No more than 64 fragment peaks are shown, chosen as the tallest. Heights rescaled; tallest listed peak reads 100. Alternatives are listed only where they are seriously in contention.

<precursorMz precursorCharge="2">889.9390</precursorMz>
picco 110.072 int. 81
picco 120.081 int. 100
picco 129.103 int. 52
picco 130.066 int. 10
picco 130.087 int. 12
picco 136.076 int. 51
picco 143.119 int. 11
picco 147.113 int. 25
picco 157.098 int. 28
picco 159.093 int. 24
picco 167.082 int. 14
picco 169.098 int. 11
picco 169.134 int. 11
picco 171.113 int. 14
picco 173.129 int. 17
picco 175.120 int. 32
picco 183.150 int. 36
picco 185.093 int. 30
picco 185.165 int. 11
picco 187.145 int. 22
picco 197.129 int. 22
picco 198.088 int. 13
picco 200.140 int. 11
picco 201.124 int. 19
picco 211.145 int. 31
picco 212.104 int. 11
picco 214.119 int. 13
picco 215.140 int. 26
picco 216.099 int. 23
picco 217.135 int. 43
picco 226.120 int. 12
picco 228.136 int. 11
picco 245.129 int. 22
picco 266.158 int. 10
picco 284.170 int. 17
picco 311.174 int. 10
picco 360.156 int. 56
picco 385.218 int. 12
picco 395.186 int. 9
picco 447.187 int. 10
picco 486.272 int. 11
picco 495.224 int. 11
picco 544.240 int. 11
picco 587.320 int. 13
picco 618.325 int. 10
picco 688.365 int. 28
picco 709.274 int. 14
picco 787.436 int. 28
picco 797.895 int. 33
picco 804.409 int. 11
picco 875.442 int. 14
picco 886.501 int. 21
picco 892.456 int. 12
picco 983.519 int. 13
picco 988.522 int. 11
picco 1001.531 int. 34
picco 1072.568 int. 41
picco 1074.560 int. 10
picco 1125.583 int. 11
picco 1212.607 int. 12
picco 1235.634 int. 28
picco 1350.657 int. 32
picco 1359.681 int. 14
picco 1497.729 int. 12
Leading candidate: PSPFDYADVVTTTTHK
Assignment confidence: 90%
Modified residues: none; Precursor error: +6.3 ppm; Explained intensity: 64%; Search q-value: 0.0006; Measured neutral mass: 1777.863 Da; Specificity: one end was not made by the enzyme; Residues the ladder does not order: P1-S2
Fragment annotation: 120.081 -> imm. F | 110.072 -> imm. H | 360.156 -> int(PFD) | 129.103 -> y1-H2O | 136.076 -> imm. Y | 217.135 -> int(PF-CO) | 1072.568 -> y10 | 1001.531 -> y9 | 797.895 -> y14^2 | 1350.657 -> y12 | 185.093 -> b2 | 787.436 -> y7 | 1235.634 -> y11 | 157.098 -> a2 | 688.365 -> y6 | 147.113 -> y1 | 245.129 -> int(PF) | 886.501 -> y8 | 201.124 -> int(VT) | 173.129 -> int(VT-CO) | 284.170 -> y2 | 167.082 -> b2-H2O | 983.519 -> y9-H2O | 587.320 -> y5 | 130.087 -> y1-NH3 | 385.218 -> y3 | 1497.729 -> y13 | 486.272 -> y4 | 544.240 -> b5 | 618.325 -> y11^2 | 447.187 -> int(SPFD)

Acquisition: Cleavage enzyme: trypsin. Method used for fragmentation: HCD.